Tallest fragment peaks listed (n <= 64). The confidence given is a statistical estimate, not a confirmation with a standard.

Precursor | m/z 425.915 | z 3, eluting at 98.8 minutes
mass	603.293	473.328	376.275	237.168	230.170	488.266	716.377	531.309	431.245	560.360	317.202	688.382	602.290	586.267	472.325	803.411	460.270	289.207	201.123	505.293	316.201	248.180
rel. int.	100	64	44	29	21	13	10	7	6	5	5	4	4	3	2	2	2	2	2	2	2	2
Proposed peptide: [+229.1629]-SNGDLSPK[+229.1629] (firm, 99%)
Formula: C49[13C]8H96N12[15N]2O18
Calculated monoisotopic mass: 1274.7236 Da
Share of listed intensity explained: 94%
Bonds covered: 7 of 7
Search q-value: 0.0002
Protein's organism: Homo sapiens
Interpreted peaks: int. LS 201.12; cleaved tag 230.17; y2^2 237.17; a1 289.21; b1 317.20; y1 376.28; b2 431.25; a3 460.27; y2 473.33; b3 488.27; y3 560.36; b4-NH3 586.27; b4 603.29; a5 688.38; b5 716.38; b6 803.41

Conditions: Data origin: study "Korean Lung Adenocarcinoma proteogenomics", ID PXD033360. Species of origin: Homo sapiens. Experimental condition: material: lung tissue; clinical group: never-smoker lung adenocarcinoma without EGFR or ALK alteration; extract: tryptic peptides, high-pH reversed-phase fraction, global proteome; fraction: 13. Enzyme: trypsin. Acquisition details: instrument Q Exactive, fragmentation HCD.